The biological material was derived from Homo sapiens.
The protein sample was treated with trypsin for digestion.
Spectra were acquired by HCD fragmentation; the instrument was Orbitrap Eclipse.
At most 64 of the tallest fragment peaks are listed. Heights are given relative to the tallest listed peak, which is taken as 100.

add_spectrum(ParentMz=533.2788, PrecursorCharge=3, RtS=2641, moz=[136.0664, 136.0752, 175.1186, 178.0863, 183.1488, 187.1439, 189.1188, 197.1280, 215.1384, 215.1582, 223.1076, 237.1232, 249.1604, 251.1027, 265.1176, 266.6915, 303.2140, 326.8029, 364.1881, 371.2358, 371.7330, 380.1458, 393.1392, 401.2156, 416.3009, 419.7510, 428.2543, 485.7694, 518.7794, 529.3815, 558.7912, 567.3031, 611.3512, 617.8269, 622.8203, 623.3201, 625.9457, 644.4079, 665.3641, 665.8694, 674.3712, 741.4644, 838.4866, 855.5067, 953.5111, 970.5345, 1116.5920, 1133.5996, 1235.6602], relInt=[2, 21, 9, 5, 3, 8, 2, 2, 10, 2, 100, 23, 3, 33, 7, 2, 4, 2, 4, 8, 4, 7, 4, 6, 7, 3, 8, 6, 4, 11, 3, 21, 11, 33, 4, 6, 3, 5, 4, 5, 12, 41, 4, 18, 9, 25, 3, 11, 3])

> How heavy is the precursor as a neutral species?
Take the m/z, subtract 1.00728, multiply what remains by 3, and you get 1596.815 Da.

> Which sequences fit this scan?
SYLTYDNPDILKR (99%)

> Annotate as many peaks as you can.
{"imm Y": 136.0752, "y(1)": 175.1186, "int(LT-CO)": 187.1439, "int(LT-H2O)": 197.1280, "int(LT)": 215.1384, "a(2)": 223.1076, "int(TY-CO)": 237.1232, "b(2)": 251.1027, "int(TY)": 265.1176, "y(2)": 303.2140, "b(3)": 364.1881, "y(6)(2+)": 371.2358, "int(TYD)": 380.1458, "int(YDN)": 393.1392, "y(3)": 416.3009, "y(7)-NH3(2+)": 419.7510, "y(7)(2+)": 428.2543, "y(8)(2+)": 485.7694, "y(4)": 529.3815, "y(9)-NH3(2+)": 558.7912, "y(9)(2+)": 567.3031, "y(10)(2+)": 617.8269, "y(5)": 644.4079, "y(11)-H2O(2+)": 665.3641, "y(11)-H2O(2+) 13C": 665.8694, "y(11)(2+)": 674.3712, "y(6)": 741.4644, "y(7)-NH3": 838.4866, "y(7)": 855.5067, "y(8)-NH3": 953.5111, "y(8)": 970.5345, "y(9)": 1133.5996}